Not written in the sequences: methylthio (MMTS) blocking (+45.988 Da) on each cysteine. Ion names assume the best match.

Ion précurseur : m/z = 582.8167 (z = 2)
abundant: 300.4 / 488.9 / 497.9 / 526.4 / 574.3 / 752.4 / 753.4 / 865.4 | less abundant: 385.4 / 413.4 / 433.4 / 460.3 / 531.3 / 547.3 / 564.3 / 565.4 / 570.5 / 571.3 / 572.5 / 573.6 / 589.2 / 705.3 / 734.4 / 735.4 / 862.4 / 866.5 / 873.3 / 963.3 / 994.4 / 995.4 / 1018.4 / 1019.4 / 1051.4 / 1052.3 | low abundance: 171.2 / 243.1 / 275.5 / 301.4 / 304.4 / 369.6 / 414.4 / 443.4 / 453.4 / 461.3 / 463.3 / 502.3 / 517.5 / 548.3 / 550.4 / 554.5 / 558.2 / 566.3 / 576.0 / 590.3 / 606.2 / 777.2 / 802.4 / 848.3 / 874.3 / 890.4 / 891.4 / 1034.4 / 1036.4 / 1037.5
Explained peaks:
460.3  y_4
589.2  y_5
752.4  y_6
865.4  y_7
433.4  y_7^2
994.4  y_8
497.9  y_8^2
1051.4  y_9
526.4  y_9^2
171.2  b_2
705.3  b_6
890.4  b_8
1018.4  b_9
734.4  y_6-18
735.4  y_6-17
848.3  y_7-17
488.9  y_8-18^2
1034.4  y_9-17
558.2  b_5-18
802.4  b_7-17
873.3  b_8-17
862.4  a_8
573.6  p-18^2
461.3  y_4+i
590.3  y_5+i
753.4  y_6+i
866.5  y_7+i
874.3  b_8-17+i
1019.4  b_9+i
1052.3  y_9+i
Best match: IGELYENAKK, 0.99
Mods: none
Calculated monoisotopic mass: 1163.6186 Da
Intensity explained: 68%
Cleavages seen: 8 of 9
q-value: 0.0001
Protein: Uncharacterized protein (BEMITA_LOCUS3668, A0A9P0A4H1)
Species: Bemisia tabaci
Observed mass: 1163.619 Da
Order not fixed by the main ion series: N7-A8

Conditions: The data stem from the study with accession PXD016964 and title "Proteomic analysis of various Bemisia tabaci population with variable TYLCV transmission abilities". The sample analysed here came from Bemisia tabaci. Recorded for this sample: material: whole adult insects; medium: cotton seedlings. Protease used: trypsin. Run on LTQ Orbitrap Velos. Expect fragment mass errors of up to 0.5 m/z.